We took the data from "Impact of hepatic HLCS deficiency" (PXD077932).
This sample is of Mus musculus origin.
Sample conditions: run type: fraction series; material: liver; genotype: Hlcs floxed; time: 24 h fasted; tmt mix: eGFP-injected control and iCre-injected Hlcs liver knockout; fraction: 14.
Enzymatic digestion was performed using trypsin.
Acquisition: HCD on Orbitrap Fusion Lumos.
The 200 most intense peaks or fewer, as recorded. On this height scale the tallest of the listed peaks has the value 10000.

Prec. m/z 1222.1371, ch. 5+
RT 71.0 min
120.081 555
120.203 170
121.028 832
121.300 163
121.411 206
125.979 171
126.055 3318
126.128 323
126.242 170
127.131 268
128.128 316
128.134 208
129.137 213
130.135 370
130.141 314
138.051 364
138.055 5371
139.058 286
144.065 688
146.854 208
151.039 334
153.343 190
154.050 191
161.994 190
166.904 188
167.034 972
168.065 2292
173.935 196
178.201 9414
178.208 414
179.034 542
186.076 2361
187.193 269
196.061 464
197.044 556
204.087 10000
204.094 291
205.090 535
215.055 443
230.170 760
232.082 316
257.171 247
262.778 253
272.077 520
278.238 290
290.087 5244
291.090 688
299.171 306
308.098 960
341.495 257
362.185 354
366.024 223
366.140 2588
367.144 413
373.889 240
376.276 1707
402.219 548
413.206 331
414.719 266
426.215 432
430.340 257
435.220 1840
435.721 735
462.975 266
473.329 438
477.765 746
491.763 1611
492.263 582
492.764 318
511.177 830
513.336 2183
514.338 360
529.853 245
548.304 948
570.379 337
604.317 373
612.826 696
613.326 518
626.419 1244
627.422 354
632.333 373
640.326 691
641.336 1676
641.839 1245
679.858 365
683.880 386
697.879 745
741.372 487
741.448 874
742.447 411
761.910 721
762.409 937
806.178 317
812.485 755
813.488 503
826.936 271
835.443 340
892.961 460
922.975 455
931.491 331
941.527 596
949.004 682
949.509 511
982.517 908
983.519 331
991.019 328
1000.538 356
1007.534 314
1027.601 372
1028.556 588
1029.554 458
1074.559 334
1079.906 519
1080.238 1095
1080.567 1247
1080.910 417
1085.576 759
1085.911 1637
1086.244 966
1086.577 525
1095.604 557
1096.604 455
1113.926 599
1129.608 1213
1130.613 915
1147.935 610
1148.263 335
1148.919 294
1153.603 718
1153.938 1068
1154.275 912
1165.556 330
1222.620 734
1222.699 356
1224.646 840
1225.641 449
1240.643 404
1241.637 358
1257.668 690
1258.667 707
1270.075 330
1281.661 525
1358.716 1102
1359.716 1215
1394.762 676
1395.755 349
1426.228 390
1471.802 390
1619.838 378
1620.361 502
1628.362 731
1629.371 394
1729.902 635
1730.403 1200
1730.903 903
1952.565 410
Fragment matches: nothing assigned
Top hit: no reliable match